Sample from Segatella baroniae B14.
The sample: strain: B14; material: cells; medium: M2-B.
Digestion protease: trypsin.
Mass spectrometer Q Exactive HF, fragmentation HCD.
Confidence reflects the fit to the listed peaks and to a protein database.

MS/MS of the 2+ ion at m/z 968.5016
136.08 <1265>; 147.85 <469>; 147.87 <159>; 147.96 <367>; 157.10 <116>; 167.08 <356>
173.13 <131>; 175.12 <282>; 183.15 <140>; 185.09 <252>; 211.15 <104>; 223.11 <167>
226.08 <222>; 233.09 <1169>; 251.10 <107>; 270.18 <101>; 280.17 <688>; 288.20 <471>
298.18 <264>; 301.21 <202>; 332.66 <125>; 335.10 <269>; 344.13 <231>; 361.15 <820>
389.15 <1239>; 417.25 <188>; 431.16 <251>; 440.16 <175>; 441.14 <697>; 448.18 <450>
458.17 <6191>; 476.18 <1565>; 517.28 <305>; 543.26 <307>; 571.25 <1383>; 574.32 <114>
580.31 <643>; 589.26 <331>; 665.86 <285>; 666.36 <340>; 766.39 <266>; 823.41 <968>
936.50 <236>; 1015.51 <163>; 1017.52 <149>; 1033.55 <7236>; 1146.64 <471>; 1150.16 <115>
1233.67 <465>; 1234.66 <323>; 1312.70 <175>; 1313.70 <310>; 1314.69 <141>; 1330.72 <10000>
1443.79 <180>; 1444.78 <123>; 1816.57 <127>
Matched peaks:
| m/z | ion |
|---|---|
| 1330.72 | y11 |
| 1033.55 | y8 |
| 476.18 | b4-NH3 |
| 136.08 | imm(Y) |
| 389.15 | b3-NH3 |
| 233.09 | internal YS-H2O |
| 823.41 | y6 |
| 280.17 | internal SLP-H2O |
| 580.31 | y4 |
| 288.20 | y2 |
| 1146.64 | y9 |
| 1233.67 | y10 |
| 167.08 | internal PS-H2O |
| 666.36 | y11++ isotope |
| 589.26 | b5-NH3 |
| 1313.70 | y11-NH3 |
| 517.28 | y8++ |
| 665.86 | y11++ |
| 175.12 | y1 |
| 766.39 | y5 |
| 298.18 | internal SLP |
| 185.09 | internal PS |
| 936.50 | y7 |
| 226.08 | b2-NH3 |
| 417.25 | y3 |
| 1443.79 | y12 |
| 1312.70 | y11-H2O |
| 223.11 | internal YS-CO |
| 183.15 | internal LP-CO |
| 157.10 | internal PS-CO |
| 251.10 | internal YS |
| 211.15 | internal LP |
Best candidate: QNYSLPSLPIGWYEIR
Chance of being right: 99%
Modifications: none | Formula: C91H134N22O25 | Theoretical neutral mass: 1934.9890 Da | Error: -0.2 ppm | Matched intensity: 69% | Bond coverage: 12 of 15 | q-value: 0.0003 | From protein: Alpha-2-macroglobulin family N-region (PBR_0909, D8DVA9) | Location: 329-344 | Species: Segatella baroniae